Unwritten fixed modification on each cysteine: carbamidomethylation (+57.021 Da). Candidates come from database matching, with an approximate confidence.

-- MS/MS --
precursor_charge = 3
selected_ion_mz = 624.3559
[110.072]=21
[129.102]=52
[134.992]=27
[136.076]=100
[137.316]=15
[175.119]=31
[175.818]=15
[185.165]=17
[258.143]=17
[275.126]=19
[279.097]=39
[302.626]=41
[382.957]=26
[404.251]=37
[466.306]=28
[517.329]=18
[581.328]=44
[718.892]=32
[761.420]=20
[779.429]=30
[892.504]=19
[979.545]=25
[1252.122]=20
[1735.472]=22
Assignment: (-17.03)-QLKLDPTIYDALIKEK (confidence 0.90)
Chemical formula: C87H143N19O26 | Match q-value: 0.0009 | Source protein: RuvB-like helicase (LOC100835511, I1HT67) | Protein's organism: Brachypodium distachyon | Measured neutral mass: 1870.046 Da
Ions assigned:
mz,ion
404.251,y3
517.329,y4
979.545,y8
466.306,b4
581.328,b5
779.429,b7
892.504,b8
129.102,y1-H2O
258.143,y2-H2O
761.420,b7-H2O
279.097,int YD
136.076,immonium Y

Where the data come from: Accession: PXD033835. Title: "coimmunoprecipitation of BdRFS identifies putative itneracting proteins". The sample material stems from Brachypodium distachyon. Conditions of this sample: material: leaf; health: healthy; extract: co-immunoprecipitation eluate, in-gel trypsin digest. The digest was prepared with trypsin. Recorded on Q Exactive HF. Fragment m/z values are singly charged equivalents where a charge could be assigned, and as recorded otherwise.